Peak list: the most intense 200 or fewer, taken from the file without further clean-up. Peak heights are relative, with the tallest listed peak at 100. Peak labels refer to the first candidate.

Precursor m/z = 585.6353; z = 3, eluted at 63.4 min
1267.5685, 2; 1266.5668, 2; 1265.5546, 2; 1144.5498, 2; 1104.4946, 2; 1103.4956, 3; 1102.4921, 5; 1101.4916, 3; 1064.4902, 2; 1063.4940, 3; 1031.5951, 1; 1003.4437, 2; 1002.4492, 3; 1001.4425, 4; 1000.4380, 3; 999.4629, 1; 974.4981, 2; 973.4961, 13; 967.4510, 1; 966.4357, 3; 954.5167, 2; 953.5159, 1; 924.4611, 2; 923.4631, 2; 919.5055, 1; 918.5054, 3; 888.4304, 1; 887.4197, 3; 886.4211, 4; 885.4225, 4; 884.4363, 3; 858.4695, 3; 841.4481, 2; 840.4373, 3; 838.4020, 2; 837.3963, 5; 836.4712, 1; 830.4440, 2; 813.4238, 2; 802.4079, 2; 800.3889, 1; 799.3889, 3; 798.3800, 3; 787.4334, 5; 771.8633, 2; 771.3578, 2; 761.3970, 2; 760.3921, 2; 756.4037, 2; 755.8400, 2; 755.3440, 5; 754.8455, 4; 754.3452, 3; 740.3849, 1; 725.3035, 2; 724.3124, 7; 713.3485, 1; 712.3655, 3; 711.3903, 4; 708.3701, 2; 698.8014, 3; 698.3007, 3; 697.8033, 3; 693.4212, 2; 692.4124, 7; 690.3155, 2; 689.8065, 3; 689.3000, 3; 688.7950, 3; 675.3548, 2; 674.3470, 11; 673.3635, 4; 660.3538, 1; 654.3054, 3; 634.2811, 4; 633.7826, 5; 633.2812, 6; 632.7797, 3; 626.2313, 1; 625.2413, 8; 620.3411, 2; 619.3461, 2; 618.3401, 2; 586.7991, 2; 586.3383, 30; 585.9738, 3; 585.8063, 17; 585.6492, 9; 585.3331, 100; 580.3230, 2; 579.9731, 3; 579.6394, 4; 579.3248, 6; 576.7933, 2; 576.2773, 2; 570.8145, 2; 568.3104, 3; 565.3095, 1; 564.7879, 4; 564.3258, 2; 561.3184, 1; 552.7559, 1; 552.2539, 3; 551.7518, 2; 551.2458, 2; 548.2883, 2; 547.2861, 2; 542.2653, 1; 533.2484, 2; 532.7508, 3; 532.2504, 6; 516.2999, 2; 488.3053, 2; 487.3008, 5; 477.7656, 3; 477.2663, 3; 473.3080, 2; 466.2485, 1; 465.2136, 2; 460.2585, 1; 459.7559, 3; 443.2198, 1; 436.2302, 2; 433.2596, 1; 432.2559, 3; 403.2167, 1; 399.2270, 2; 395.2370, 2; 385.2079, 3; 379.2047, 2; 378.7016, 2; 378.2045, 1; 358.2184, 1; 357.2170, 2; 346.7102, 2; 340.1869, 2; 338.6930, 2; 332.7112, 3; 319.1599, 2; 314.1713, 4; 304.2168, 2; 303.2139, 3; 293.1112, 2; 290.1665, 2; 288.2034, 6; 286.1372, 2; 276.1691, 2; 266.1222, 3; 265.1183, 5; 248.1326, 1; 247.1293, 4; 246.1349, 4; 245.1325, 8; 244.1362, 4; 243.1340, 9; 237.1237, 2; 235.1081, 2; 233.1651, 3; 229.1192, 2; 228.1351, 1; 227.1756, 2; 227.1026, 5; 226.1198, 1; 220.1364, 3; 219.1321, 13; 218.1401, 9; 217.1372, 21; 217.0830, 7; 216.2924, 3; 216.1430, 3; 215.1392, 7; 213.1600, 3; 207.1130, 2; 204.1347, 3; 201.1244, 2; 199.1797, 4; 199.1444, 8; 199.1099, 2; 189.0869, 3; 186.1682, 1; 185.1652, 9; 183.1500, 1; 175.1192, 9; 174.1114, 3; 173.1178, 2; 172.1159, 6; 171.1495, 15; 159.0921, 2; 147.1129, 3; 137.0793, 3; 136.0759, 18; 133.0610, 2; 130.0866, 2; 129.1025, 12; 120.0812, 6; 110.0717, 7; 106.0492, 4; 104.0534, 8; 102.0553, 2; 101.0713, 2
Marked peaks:
m/z 102.0553: immonium E
m/z 110.0717: immonium H
m/z 129.1025: y1-18
m/z 130.0866: y1-17
m/z 147.1129: y1
m/z 201.1244: y2-17
m/z 290.1665: b5^2+
m/z 346.7102: b6^2+
m/z 395.2370: b7^2+
m/z 459.7559: b8^2+
m/z 460.2585: b8^2+ iso1
m/z 465.2136: y4
m/z 516.2999: b9^2+
m/z 532.2504: y9^2+
m/z 532.7508: y9^2+ iso1
m/z 533.2484: y9^2+ iso2
m/z 561.3184: b5-18
m/z 579.3248: b5
m/z 580.3230: b5 iso1
m/z 625.2413: y5
m/z 692.4124: b6
m/z 693.4212: b6 iso1
m/z 724.3124: y6
m/z 837.3963: y7
m/z 838.4020: y7 iso1
m/z 918.5054: b8
m/z 919.5055: b8 iso1
m/z 966.4357: y8
m/z 1031.5951: b9
m/z 1063.4940: y9
m/z 1064.4902: y9 iso1
Likeliest peptide: KAHEILPELVC(+57.02)C(+57.02)SAK [0.90]
Mods: carbamidomethylation on C11 and carbamidomethylation on C12; Molecular formula: C75H127N21O23S2; Calculated monoisotopic mass: 1753.8855 Da; Observed mass: 1753.884 Da; Residues whose order the peaks leave open: K1-I5, C12-A14
Likely also present: VVDALGNAIDGK, 2+, precursor 586.32. Ions: b2 199.1444, y2 204.1347, b3 314.1713, y3 319.1599, b4 385.2079, y7 674.3470, y8 787.4334, y9 858.4695, y10 973.4961

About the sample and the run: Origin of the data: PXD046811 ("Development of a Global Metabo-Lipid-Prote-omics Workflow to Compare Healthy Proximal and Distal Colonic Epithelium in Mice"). Organism(s): Mus musculus. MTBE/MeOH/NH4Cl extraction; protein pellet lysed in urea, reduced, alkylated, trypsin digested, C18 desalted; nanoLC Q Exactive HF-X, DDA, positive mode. Experimental condition: genotype: wild type; health: healthy. Proteins were subjected to digestion with trypsin. The instrument was Q Exactive HF-X, and the fragmentation method was HCD.